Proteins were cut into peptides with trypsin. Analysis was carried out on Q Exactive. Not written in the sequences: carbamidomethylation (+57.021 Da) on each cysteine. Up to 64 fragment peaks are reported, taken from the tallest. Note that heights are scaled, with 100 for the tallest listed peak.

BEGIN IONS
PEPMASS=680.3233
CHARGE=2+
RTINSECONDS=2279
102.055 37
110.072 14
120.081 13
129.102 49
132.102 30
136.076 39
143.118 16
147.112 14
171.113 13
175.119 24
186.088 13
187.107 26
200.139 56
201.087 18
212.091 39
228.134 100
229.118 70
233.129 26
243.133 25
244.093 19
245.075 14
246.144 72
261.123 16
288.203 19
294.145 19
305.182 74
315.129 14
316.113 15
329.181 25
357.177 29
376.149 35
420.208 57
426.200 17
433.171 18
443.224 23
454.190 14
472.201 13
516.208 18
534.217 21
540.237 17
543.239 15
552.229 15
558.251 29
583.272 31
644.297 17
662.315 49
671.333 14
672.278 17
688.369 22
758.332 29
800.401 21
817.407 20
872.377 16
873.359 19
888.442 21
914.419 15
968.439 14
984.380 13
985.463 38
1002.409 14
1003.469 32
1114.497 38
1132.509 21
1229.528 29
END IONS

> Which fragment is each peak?
y1 at 132.102 | y2 at 246.144 | y6 at 688.369 | y7 at 817.407 | y8 at 888.442 | y9 at 1003.469 | y10 at 1132.509 | b3 at 228.134 | b4 at 357.177 | b5 at 472.201 | b6 at 543.239 | b7 at 672.278 | b9 at 914.419 | b10 at 985.463 | b11 at 1114.497 | y2-NH3 at 229.118 | y6-NH3 at 671.333 | y10-NH3(2+) at 558.251 | b5-H2O at 454.190 | b10-NH3 at 968.439 | a3 at 200.139 | a4 at 329.181 | int. NAE at 315.129 | int. EDA at 316.113 | int. AEKN at 443.224 | Imm-E at 102.055

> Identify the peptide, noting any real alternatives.
1. GGIEDAEKNAENL (0.99)

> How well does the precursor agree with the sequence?
+0.5 ppm, based on a calculated m/z of 680.3230.